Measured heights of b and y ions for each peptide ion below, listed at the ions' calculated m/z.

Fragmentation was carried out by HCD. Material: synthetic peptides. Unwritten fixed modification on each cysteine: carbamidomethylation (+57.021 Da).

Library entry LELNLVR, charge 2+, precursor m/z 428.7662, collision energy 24
175.119 5 y1
243.134 48 b2
274.187 6 y2
307.703 3 y5^2
356.218 2 b3
387.271 6 y3
470.261 1 b4
501.314 25 y4
614.398 100 y5
743.441 27 y6

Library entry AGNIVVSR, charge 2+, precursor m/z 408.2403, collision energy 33
129.066 13 b2
175.119 22 y1
243.109 37 b3
262.151 12 y2
356.193 4 b4
361.219 54 y3
460.288 100 y4
573.372 25 y5
687.415 8 y6
744.436 8 y7

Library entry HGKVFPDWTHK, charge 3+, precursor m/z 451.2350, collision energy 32
147.113 100 y1
195.088 42 b2
211.629 3 b4^2
284.172 56 y2
285.163 27 b5^2
323.183 36 b3
333.690 8 b6^2
385.219 31 y3
391.203 16 b7^2
392.193 51 y6^2
422.251 24 b4
465.727 3 y7^2
515.261 6 y8^2
534.767 3 b9^2
569.319 44 b5
571.299 42 y4
603.296 7 b10^2
686.326 44 y5
781.399 5 b7
783.378 62 y6
930.447 5 y7
1068.526 4 b9

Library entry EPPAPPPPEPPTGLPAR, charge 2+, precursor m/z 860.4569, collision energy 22
343.209 3 y3
395.193 3 b4
492.245 2 b5
566.311 3 y11^2
614.838 2 y12^2
663.364 100 y13^2
747.409 5 y15^2
795.936 4 y16^2
808.468 5 y8
1131.616 4 y11
1228.668 7 y12
1325.721 11 y13
1493.811 1 y15

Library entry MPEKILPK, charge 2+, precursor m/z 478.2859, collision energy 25
147.113 7 y1
229.101 4 b2
244.166 22 y2
357.250 5 y3
358.143 4 b3
364.239 2 y6^2
405.233 2 b7^2
412.766 100 y7^2
470.334 3 y4
486.238 2 b4
598.429 6 y5
599.322 5 b5
712.406 16 b6
727.471 16 y6
809.459 2 b7
824.524 61 y7